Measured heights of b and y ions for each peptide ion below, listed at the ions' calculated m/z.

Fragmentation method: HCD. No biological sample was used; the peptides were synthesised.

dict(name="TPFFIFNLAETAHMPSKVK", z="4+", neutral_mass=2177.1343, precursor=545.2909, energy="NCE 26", peak_mz=np.array([147.113,199.108,246.181,279.684,333.520,346.176,376.534,400.213,413.734,437.908,449.252,461.308,475.922,493.245,499.776,558.361,564.298,599.816,606.329,656.358,689.401,713.380,753.397,786.914,826.460,843.456,867.440,897.497,980.524,998.545]), height=np.array([4,1,2,1,1,2,1,3,4,3,5,1,1,10,20,12,72,100,37,26,6,17,15,3,4,1,30,1,6,1]), label=["y1+","b2+","y2+","y5++","y9+++","b3+","y10+++","y11+++","y7++","y12+++","y8++","y4+","y13+++","b4+","y9++","y5+","y10++","y11++","b5+","y12++","y6+","y13++","b6+","y14++","y7+","y15++","b7+","y8+","b8+","y9+"])

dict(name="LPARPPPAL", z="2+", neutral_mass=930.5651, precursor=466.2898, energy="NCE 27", peak_mz=np.array([132.102,203.139,211.144,268.171,282.181,300.192,316.698,365.224,397.245,400.742,409.748,438.282,494.297,535.335,632.388,650.398,721.436,800.478,818.488]), height=np.array([20,1,7,11,1,6,19,12,6,17,100,17,22,3,2,6,37,26,46]), label=["y1+","y2+","b2+","b5++","b3+","y3+","b6++","b7++","y4+","b8++","y8++","b4+","y5+","b5+","b6+","y6+","y7+","b8+","y8+"])

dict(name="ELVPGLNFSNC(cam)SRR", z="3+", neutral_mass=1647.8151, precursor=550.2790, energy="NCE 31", peak_mz=np.array([175.119,243.134,342.202,463.717,520.738,577.280,605.791,654.317,703.852,760.394]), height=np.array([4,32,1,1,4,4,14,100,12,2]), label=["y1+","b2+","b3+","y7++","y8++","y9++","y10++","y11++","y12++","y13++"])

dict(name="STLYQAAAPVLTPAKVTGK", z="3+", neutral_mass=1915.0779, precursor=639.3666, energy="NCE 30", peak_mz=np.array([147.113,189.087,204.134,302.171,305.182,350.721,401.245,404.250,457.787,465.234,532.345,555.848,591.366,593.293,626.885,662.403,664.330,700.435,726.433,801.483,806.404,807.964,864.506,914.567,1002.525,1013.635,1110.688,1181.725,1252.762,1323.799]), height=np.array([12,35,8,26,12,14,6,5,4,11,3,100,29,4,29,54,5,65,33,40,5,28,7,28,2,7,90,16,10,8]), label=["y1+","b2+","y2+","b3+","y3+","y7++","y8++","y4+","y9++","b4+","y5+","y11++","y12++","b5+","y13++","y14++","b6+","y7+","y15++","y8+","b8+","y16++","y17++","y9+","b10+","y10+","y11+","y12+","y13+","y14+"])

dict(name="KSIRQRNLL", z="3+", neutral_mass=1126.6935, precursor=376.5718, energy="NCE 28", peak_mz=np.array([132.102,245.186,385.243,400.248,442.265,456.791,498.807,500.307,515.330,643.389]), height=np.array([2,1,1,1,1,6,1,100,1,1]), label=["y1+","y2+","b6++","y6++","b7++","y7++","b8++","y8++","y4+","y5+"])

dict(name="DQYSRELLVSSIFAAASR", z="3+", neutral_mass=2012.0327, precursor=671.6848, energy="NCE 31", peak_mz=np.array([175.119,244.093,262.151,311.669,333.188,368.211,390.170,404.225,446.712,475.262,503.254,552.788,622.331,735.415,779.332,803.949,822.447,885.481,892.416,909.479,1005.500,1008.547,1104.568,1191.600,1278.632,1391.717]), height=np.array([5,10,4,4,10,1,5,26,7,40,16,13,100,16,7,2,20,9,22,42,49,10,12,2,6,3]), label=["y1+","b2+","y2+","y6++","y3+","y7++","b6++","y4+","b7++","y5+","b8++","b9++","y6+","y7+","b6+","y15++","y8+","y16++","b7+","y9+","b8+","y10+","b9+","b10+","b11+","b12+"])

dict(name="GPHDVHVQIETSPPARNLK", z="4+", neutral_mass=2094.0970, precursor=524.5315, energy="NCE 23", peak_mz=np.array([147.113,292.140,322.151,371.685,398.245,407.167,435.714,441.761,484.944,492.285,530.630,556.807,563.653,601.995,607.302,612.643,613.349,643.295,647.682,650.338,650.818,680.032,698.431,726.912,795.484]), height=np.array([31,7,24,34,42,45,49,6,42,22,7,43,100,40,16,8,54,29,75,25,20,20,17,15,8]), label=["y1+","b3+","b6++","b7++","y7++","b4+","b8++","y8++","y13+++","y9++","y14+++","y10++","y15+++","y16+++","b11++","b17+++","y11++","b6+","y17+++","b18+++","b12++","y18+++","y6+","y13++","y7+"])

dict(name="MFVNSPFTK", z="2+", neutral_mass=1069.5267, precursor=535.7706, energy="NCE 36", peak_mz=np.array([147.113,248.160,279.116,347.182,378.185,395.229,492.282,579.314,693.357,792.425,939.493]), height=np.array([9,36,56,3,6,10,100,40,60,70,27]), label=["y1+","y2+","b2+","y6++","b3+","y3+","y4+","y5+","y6+","y7+","y8+"])

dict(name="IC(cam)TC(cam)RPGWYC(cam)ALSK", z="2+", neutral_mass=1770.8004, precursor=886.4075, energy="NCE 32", peak_mz=np.array([147.113,234.145,274.122,347.229,375.170,418.266,516.231,578.297,597.763,677.778,691.301,713.297,741.360,749.850,769.839,829.865,1031.455,1081.514,1194.518,1425.586,1538.670,1658.724]), height=np.array([40,100,29,29,6,18,12,17,13,18,37,22,15,9,5,18,29,29,30,39,25,5]), label=["y1+","y2+","b2+","y3+","b3+","y4+","b8++","y5+","b9++","b10++","b5+","b11++","y6+","y12++","b12++","y13++","b8+","y9+","b9+","b11+","b12+","y13+"])

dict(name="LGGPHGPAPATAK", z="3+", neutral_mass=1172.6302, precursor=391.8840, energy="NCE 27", peak_mz=np.array([147.113,171.113,218.150,319.198,392.709,425.233,473.759,487.287,502.270,530.780,655.377,687.357,712.399,849.458]), height=np.array([11,3,5,3,5,9,4,13,5,100,7,8,11,6]), label=["y1+","b2+","y2+","y3+","b9++","y9++","y10++","y5+","y11++","y12++","y7+","b8+","y8+","y9+"])

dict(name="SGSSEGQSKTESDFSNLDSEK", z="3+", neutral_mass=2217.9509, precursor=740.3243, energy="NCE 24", peak_mz=np.array([145.061,147.113,232.093,276.155,319.125,353.174,363.187,396.690,424.691,448.167,470.225,475.215,478.214,505.189,527.738,539.736,571.254,583.252,591.298,633.247,635.775,640.766,686.299,705.341,714.300,720.279,750.347,757.816,792.373,793.863,814.837,848.374,857.892,871.379,886.403,928.893,939.442,949.422,950.924,994.440,1037.956,1054.469,1066.467,1078.465,1141.501,1165.497,1270.543,1280.524,1371.591,1427.592]), height=np.array([22,11,23,6,15,2,24,3,2,18,13,6,27,3,3,18,8,9,16,9,2,30,10,40,12,8,12,4,82,34,5,7,13,3,100,3,34,6,41,41,14,19,8,8,36,3,8,8,8,2]), label=["b2+","y1+","b3+","y2+","b4+","y6++","y3+","y7++","b9++","b5+","y8++","b10++","y4+","b6+","y9++","b11++","y10++","b12++","y5+","b7+","y11++","b13++","y12++","y6+","b14++","b8+","y13++","b15++","y7+","y14++","b16++","b9+","y15++","b17++","y16++","b18++","y8+","b10+","y17++","y18++","y19++","y9+","y20++","b11+","y10+","b12+","y11+","b13+","y12+","b14+"])